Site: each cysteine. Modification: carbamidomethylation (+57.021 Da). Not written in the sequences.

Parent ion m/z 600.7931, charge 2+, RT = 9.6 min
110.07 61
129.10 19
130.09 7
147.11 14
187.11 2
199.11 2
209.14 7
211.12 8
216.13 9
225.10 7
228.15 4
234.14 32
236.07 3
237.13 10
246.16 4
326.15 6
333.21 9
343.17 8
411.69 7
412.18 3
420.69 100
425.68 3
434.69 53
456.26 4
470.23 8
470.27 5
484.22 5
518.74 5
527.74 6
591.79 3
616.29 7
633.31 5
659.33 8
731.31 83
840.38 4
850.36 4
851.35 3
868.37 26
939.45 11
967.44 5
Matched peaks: 147.11 = y1 +K | 234.14 = y2 +S | 333.21 = y3 +V | 470.27 = y4 +H | 228.15 = b2 +AR | 343.17 = b3 +D | 456.26 = b4 +L | 616.29 = b5 +C | 731.31 = b6 +D | 868.37 = b7 +H | 434.69 = b7^2+ | 967.44 = b8 +V | 484.22 = b8^2+ | 527.74 = b9^2+ +S | 129.10 = y1-H2O | 130.09 = y1-NH3 | 216.13 = y2-H2O | 211.12 = b2-NH3 | 326.15 = b3-NH3 | 850.36 = b7-H2O | 851.35 = b7-NH3 | 425.68 = b7-H2O^2+ | 518.74 = b9-H2O^2+ | 840.38 = a7 | 939.45 = a8 | 591.79 = parent-H2O^2+ | 187.11 = int. VS | 209.14 = int. HV-CO | 237.13 = int. HV | 110.07 = immonium H
Sequence: ARDLCDHVSK
Confidence: firm, 99%
Other candidates: nothing close
Modified residues: only the fixed ones | Monoisotopic mass: 1199.5717 Da | Error: -0.0 ppm | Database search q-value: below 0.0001 | Protein: Caspase-1 (Casp1, P29452) | Taxon: Mus musculus | Observed mass: 1199.572 Da | Order not shown by the fragments: A1-R2

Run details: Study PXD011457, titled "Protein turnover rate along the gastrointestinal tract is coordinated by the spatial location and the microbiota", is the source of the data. The sample is from Mus musculus. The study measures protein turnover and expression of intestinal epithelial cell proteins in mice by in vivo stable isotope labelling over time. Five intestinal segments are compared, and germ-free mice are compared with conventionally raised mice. Experimental condition: fraction: SAX fraction pH 11. enzyme=trypsin. Tandem mass spectra were obtained by HCD.